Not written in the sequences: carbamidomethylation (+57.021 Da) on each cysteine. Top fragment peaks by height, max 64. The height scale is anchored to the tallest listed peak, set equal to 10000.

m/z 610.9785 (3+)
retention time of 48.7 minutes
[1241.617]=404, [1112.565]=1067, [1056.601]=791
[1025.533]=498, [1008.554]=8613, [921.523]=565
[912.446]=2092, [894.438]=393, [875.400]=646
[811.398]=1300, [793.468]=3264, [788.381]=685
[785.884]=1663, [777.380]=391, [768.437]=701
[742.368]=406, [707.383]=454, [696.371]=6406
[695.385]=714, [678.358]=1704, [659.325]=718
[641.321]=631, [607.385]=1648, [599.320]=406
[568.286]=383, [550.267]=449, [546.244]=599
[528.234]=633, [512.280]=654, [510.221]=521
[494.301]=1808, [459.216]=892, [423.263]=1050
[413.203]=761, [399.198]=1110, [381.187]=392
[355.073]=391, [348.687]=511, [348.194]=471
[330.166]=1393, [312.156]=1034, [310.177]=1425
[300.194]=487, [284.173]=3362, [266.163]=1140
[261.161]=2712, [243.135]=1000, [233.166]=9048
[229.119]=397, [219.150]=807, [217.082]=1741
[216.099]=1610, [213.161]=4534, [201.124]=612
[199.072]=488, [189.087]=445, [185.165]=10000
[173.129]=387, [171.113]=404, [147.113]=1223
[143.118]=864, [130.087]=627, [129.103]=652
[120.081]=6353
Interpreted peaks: {"120.081": "F immonium", "129.103": "y1-H2O", "130.087": "y1-NH3", "147.113": "y1", "173.129": "internal SL-CO", "189.087": "internal SE-CO", "199.072": "internal SE-H2O", "201.124": "internal SL", "217.082": "internal SE", "229.119": "internal LN[Deamidated]", "233.166": "a2", "243.135": "internal EL", "261.161": "b2", "266.163": "y2-H2O", "284.173": "y2", "312.156": "internal SEL-H2O", "330.166": "internal SEL", "348.194": "b3", "348.687": "y6^2", "381.187": "y3-H2O", "399.198": "y3", "413.203": "internal DPSL", "512.280": "y4", "550.267": "internal PSLN[Deamidated]H", "599.320": "y5", "678.358": "y6-H2O", "696.371": "y6", "742.368": "y13^2", "777.380": "y14-NH3^2", "785.884": "y14^2", "788.381": "b7-H2O", "811.398": "y7", "894.438": "y8-H2O", "912.446": "y8", "1025.533": "y9", "1112.565": "y10", "1241.617": "y11"}
Sequence: LFSELESLTDPSLN[Deamidated]HK
Certainty: near certain, 99%
Competing matches: none
Modified residues: deamidation on N14
Chemical formula: C81H127N19O29
Precursor error: +4.9 ppm
Protein's organism: Homo sapiens

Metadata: The sample comes from Homo sapiens. Protease: trypsin. Fragmentation: HCD.